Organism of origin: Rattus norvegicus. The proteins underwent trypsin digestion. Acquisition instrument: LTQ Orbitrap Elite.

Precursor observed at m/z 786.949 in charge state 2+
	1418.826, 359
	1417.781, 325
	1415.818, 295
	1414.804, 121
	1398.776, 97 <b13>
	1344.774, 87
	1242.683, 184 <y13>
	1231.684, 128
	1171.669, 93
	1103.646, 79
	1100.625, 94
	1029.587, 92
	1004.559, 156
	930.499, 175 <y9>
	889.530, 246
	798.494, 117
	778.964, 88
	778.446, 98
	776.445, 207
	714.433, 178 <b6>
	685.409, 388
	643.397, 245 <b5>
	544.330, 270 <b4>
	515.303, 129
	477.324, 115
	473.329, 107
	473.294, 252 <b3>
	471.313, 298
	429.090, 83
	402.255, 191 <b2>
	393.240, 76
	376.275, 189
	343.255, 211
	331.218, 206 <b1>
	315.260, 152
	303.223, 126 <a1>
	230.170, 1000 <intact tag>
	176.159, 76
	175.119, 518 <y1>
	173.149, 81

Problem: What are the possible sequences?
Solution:
1. (tmt)-TAAAVAAQSGILDR [confident, 99%]

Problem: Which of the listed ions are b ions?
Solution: b1, b2, b3, b4, b5, b6 and b13.